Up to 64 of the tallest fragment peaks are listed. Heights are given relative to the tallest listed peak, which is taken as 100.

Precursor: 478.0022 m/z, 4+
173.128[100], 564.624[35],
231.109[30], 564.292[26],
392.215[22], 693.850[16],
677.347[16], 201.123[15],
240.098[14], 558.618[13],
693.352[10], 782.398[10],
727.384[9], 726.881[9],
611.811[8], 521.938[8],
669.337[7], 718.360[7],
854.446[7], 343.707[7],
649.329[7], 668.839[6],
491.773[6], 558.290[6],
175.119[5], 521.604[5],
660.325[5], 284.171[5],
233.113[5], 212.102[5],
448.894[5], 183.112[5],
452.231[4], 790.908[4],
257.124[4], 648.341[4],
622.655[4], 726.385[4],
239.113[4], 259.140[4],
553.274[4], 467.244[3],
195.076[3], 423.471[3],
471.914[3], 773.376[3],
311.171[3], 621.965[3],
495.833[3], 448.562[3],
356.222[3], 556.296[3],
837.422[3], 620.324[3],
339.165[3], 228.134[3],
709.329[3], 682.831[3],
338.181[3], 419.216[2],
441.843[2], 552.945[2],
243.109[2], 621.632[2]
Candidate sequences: {"TVQQVNQEKQEK[Carbamidomethyl]QHK": 0.55, "TVQQVNQEKQE[Carbamidomethyl]KQHK": 0.10, "TVQQVNQEKQEKQH[Carbamidomethyl]K": 0.05}
Positional isomers that this scan does not fully resolve.
Peak labels (best match): a2 (173.128) | b2-H2O (183.112) | b2 (201.123) | internal VQ (228.134) | internal NQ (243.109) | internal QQ (257.124) | y2 (284.171) | b3-H2O (311.171) | y6-NH3 2+ (419.216) | y7 2+ (491.773) | y8 2+ (556.296) | y9-NH3 2+ (611.811) | y9 2+ (620.324) | y10-NH3 2+ (668.839) | y10-NH3 2+ 13C (669.337) | y10 2+ (677.347) | y11-NH3 2+ (718.360) | y5 (726.385) | y11 2+ (726.881) | y11 2+ 13C (727.384) | y12-NH3 2+ (782.398) | y12 2+ (790.908) | y6-NH3 (837.422) | y6 (854.446)

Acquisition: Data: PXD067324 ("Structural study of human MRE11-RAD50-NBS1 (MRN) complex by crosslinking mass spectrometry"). Material from Homo sapiens was analysed. Conditions of this sample: material: purified recombinant MRN complex with ATM and DNA; strain: Expi293F (expression host); treatment: BS3 crosslinking with 80 bp dsDNA, ATP and ATM; extract: in-gel trypsin digest. Digestion protease: trypsin. Instrument = Orbitrap Exploris 480. Peaks come from MaxQuant's processed lists, in which most multiply charged fragments are given as 1+.